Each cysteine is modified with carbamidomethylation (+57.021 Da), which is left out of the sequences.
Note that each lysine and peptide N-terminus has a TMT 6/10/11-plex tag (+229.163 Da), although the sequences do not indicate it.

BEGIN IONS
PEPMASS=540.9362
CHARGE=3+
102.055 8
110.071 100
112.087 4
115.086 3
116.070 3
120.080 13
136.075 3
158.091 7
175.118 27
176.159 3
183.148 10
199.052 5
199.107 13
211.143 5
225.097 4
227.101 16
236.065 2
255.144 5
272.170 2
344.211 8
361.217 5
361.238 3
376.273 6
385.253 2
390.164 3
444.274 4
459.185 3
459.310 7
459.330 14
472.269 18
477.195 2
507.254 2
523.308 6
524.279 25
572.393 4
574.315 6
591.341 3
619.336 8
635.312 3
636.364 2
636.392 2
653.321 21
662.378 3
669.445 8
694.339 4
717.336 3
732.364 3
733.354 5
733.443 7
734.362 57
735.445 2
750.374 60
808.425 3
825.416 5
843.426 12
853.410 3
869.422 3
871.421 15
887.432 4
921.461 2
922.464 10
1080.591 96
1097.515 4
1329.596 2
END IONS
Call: NQFDHPEYSVR, probability 0.99
Modified residues: only the fixed ones; Elemental formula: C69[13C]4H106N19[15N]O22; Calculated monoisotopic mass: 1619.7895 Da; Precursor error: -1.7 ppm; Explained intensity: 66%; Taxon: Nematostella vectensis; Precursor neutral mass: 1619.787 Da; Order not shown by the fragments: S9-V10
Interpreted peaks: 102.055 (imm. E), 110.071 (imm. H), 112.087 (imm. R-NH3), 120.080 (imm. F), 136.075 (imm. Y), 158.091 (y1-NH3), 175.118 (y1), 199.107 (internal-PE-CO), 227.101 (internal-PE), 344.211 (b1), 361.217 (y3), 390.164 (internal-PEY), 444.274 (a2), 472.269 (b2), 477.195 (internal-PEYS), 507.254 (y4-NH3), 524.279 (y4), 591.341 (a3), 619.336 (b3), 635.312 (y5-H2O), 653.321 (y5), 717.336 (b4-NH3), 732.364 (y6-H2O), 733.354 (y6-NH3), 734.362 (b4), 750.374 (y6), 843.426 (a5), 853.410 (b5-H2O), 869.422 (y7-H2O), 871.421 (b5), 887.432 (y7), 1097.515 (b7), 1329.596 (b9-H2O)

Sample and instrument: The origin of the sample is Nematostella vectensis. Experimental condition: material: decellularized mesoglea (extracellular matrix). Enzymatic digestion was performed using trypsin. Instrument for these spectra: Q Exactive.